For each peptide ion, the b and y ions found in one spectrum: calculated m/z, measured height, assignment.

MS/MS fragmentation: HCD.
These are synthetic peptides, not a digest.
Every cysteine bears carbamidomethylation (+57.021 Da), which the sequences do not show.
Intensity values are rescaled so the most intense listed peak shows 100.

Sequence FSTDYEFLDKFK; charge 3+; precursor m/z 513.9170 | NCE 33
147.113 = 51 <y1>
235.108 = 47 <b2>
294.181 = 48 <y2>
325.697 = 9 <y5 2+>
399.231 = 16 <y6 2+>
422.276 = 48 <y3>
451.182 = 12 <b4>
463.753 = 8 <y7 2+>
537.303 = 79 <y4>
545.284 = 37 <y8 2+>
602.798 = 31 <y9 2+>
614.246 = 4 <b5>
650.387 = 72 <y5>
653.322 = 44 <y10 2+>
696.838 = 49 <y11 2+>
743.288 = 7 <b6>
797.456 = 100 <y6>
926.498 = 59 <y7>
1089.562 = 34 <y8>
1204.589 = 26 <y9>
1246.563 = 4 <b10>

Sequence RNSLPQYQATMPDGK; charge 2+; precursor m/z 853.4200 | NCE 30
147.113 = 4 <y1>
204.134 = 49 <y2>
358.183 = 20 <b3>
416.214 = 100 <y4>
430.225 = 4 <b7 2+>
471.267 = 33 <b4>
547.254 = 18 <y5>
580.296 = 5 <b10 2+>
648.302 = 14 <y6>
696.379 = 14 <b6>
719.339 = 12 <y7>
859.442 = 17 <b7>
1010.461 = 5 <y9>
1058.538 = 16 <b9>
1159.585 = 17 <b10>
1235.573 = 14 <y11>
1290.626 = 77 <b11>
1502.706 = 19 <b13>

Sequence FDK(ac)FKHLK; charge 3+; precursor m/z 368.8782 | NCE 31
147.113 = 100 <y1>
199.132 = 9 <y3 2+>
260.197 = 52 <y2>
263.103 = 5 <b2>
336.713 = 6 <y5 2+>
397.256 = 75 <y3>
421.766 = 47 <y6 2+>
433.208 = 38 <b3>
479.279 = 65 <y7 2+>
525.351 = 27 <y4>
672.419 = 64 <y5>

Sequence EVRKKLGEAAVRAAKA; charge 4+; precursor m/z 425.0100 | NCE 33
145.097 = 7 <y3 2+>
218.150 = 22 <y2>
289.187 = 7 <y3>
321.208 = 38 <b5 2+>
343.719 = 12 <y7 2+>
377.750 = 43 <b6 2+>
379.238 = 25 <y8 2+>
385.219 = 13 <b3>
395.575 = 7 <y12 3+>
406.261 = 16 <b7 2+>
443.759 = 17 <y9 2+>
446.605 = 25 <b12 3+>
470.284 = 26 <b13 3+>
470.782 = 21 <b8 2+>
472.270 = 100 <y10 2+>
493.963 = 76 <b14 3+>
506.301 = 17 <b9 2+>
513.314 = 33 <b4>
516.325 = 12 <y5>
523.330 = 8 <y15 3+>
528.812 = 29 <y11 2+>
536.662 = 95 <b15 3+>
541.819 = 24 <b10 2+>
615.394 = 24 <y6>
641.409 = 42 <b5>
669.404 = 18 <b12 2+>
686.431 = 37 <y7>
740.441 = 13 <b14 2+>
757.468 = 28 <y8>
943.532 = 12 <y10>
1011.595 = 5 <b9>

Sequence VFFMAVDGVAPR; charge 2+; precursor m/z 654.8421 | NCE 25
175.119 = 3 <y1>
247.144 = 79 <b2>
272.172 = 26 <y2>
343.209 = 36 <y3>
392.719 = 1 <y8 2+>
394.213 = 57 <b3>
442.277 = 5 <y4>
458.239 = 5 <y9 2+>
499.299 = 40 <y5>
525.253 = 9 <b4>
531.774 = 28 <y10 2+>
596.290 = 26 <b5>
605.308 = 5 <y11 2+>
614.326 = 69 <y6>
695.359 = 14 <b6>
713.394 = 76 <y7>
784.431 = 100 <y8>
810.385 = 4 <b7>
867.407 = 6 <b8>
915.472 = 63 <y9>
966.475 = 4 <b9>
1037.512 = 4 <b10>
1062.540 = 94 <y10>
1209.609 = 7 <y11>

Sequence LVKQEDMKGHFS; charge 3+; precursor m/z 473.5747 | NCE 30
106.050 = 22 <y1>
213.160 = 17 <b2>
253.118 = 23 <y2>
288.150 = 5 <y5 2+>
341.255 = 3 <b3>
353.671 = 51 <y6 2+>
390.177 = 4 <y3>
447.199 = 18 <y4>
469.313 = 6 <b4>
539.735 = 13 <y9 2+>
575.294 = 23 <y5>
583.803 = 32 <b10 2+>
603.782 = 100 <y10 2+>
653.316 = 36 <y11 2+>
706.334 = 8 <y6>
713.383 = 23 <b6>
821.361 = 6 <y7>
950.404 = 13 <y8>
1078.462 = 11 <y9>

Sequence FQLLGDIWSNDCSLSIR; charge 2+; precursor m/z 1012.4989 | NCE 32
175.119 = 11 <y1>
276.134 = 100 <b2>
288.203 = 5 <y2>
375.235 = 13 <y3>
389.218 = 45 <b3>
488.319 = 3 <y4>
502.302 = 4 <b4>
575.351 = 5 <y5>
674.351 = 8 <b6>
735.382 = 28 <y6>
787.435 = 2 <b7>
850.409 = 8 <y7>
964.452 = 16 <y8>
1051.484 = 52 <y9>
1237.563 = 80 <y10>
1350.647 = 28 <y11>
1465.674 = 13 <y12>
1522.695 = 56 <y13>
1635.780 = 23 <y14>
1748.864 = 12 <y15>

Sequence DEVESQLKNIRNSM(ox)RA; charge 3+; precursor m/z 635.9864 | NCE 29
245.077 = 98 <b2>
344.145 = 22 <b3>
432.229 = 2 <y7 2+>
473.188 = 6 <b4>
489.251 = 10 <y8 2+>
553.298 = 12 <y9 2+>
609.840 = 16 <y10 2+>
673.870 = 18 <y11 2+>
688.278 = 1 <b6>
717.386 = 76 <y12 2+>
781.907 = 100 <y13 2+>
831.441 = 52 <y14 2+>

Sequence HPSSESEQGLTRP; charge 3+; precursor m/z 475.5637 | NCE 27
116.071 = 15 <y1>
235.119 = 20 <b2>
243.655 = 3 <y4 2+>
272.172 = 11 <y2>
313.132 = 4 <b6 2+>
322.151 = 2 <b3>
336.195 = 8 <y6 2+>
373.219 = 41 <y3>
377.654 = 7 <b7 2+>
409.183 = 4 <b4>
441.683 = 3 <b8 2+>
470.194 = 7 <b9 2+>
486.303 = 18 <y4>
538.226 = 29 <b5>
543.325 = 100 <y5>
625.258 = 25 <b6>
671.383 = 28 <y6>
754.300 = 26 <b7>
800.426 = 2 <y7>
882.359 = 3 <b8>
939.380 = 9 <b9>

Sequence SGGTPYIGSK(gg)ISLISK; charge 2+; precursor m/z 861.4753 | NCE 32
145.061 = 8 <b2>
147.113 = 9 <y1>
202.082 = 18 <b3>
234.145 = 36 <y2>
303.130 = 19 <b4>
347.229 = 13 <y3>
400.183 = 3 <b5>
460.313 = 8 <y4>
547.345 = 27 <y5>
563.246 = 7 <b6>
580.356 = 9 <y10 2+>
660.429 = 12 <y6>
661.888 = 5 <y11 2+>
676.330 = 6 <b7>
710.414 = 51 <y12 2+>
760.938 = 2 <y13 2+>
902.567 = 6 <y7>
989.599 = 15 <y8>
1046.620 = 100 <y9>
1159.704 = 39 <y10>
1175.605 = 2 <b11>
1322.768 = 13 <y11>
1419.821 = 38 <y12>

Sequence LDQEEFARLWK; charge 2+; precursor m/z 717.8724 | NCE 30
147.113 = 58 <y1>
229.118 = 39 <b2>
333.192 = 52 <y2>
357.177 = 42 <b3>
446.276 = 18 <y3>
475.266 = 2 <y7 2+>
486.219 = 25 <b4>
495.238 = 17 <b8 2+>
539.788 = 8 <y8 2+>
551.780 = 1 <b9 2+>
602.377 = 33 <y4>
603.817 = 100 <y9 2+>
615.262 = 11 <b5>
644.820 = 8 <b10 2+>
661.330 = 84 <y10 2+>
673.414 = 48 <y5>
762.330 = 2 <b6>
820.483 = 81 <y6>
833.368 = 1 <b7>
949.525 = 83 <y7>
989.469 = 35 <b8>
1078.568 = 78 <y8>
1102.553 = 48 <b9>
1206.627 = 18 <y9>
1288.632 = 34 <b10>
1321.654 = 13 <y10>

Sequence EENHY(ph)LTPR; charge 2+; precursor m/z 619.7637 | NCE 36
175.119 = 42 <y1>
259.092 = 10 <b2>
272.172 = 99 <y2>
373.219 = 39 <y3>
433.700 = 91 <y6 2+>
486.303 = 64 <y4>
490.721 = 32 <y7 2+>
510.194 = 12 <b4>
555.242 = 5 <y8 2+>
729.333 = 100 <y5>
753.224 = 10 <b5>
866.392 = 32 <y6>
980.435 = 15 <y7>

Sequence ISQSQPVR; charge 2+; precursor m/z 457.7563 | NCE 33
175.119 = 20 <y1>
201.123 = 10 <b2>
371.240 = 46 <y3>
401.214 = 2 <y7 2+>
499.299 = 11 <y4>
586.331 = 69 <y5>
714.389 = 47 <y6>
801.421 = 100 <y7>

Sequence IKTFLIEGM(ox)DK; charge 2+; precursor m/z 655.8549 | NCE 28
147.113 = 2 <y1>
242.186 = 47 <b2>
343.234 = 14 <b3>
409.175 = 1 <y3>
466.197 = 14 <y4>
490.302 = 6 <b4>
595.239 = 18 <y5>
599.313 = 38 <y10 2+>
603.386 = 6 <b5>
708.323 = 26 <y6>
716.471 = 4 <b6>
821.407 = 22 <y7>
968.476 = 32 <y8>
1069.523 = 100 <y9>
1164.597 = 2 <b10>
1197.618 = 2 <y10>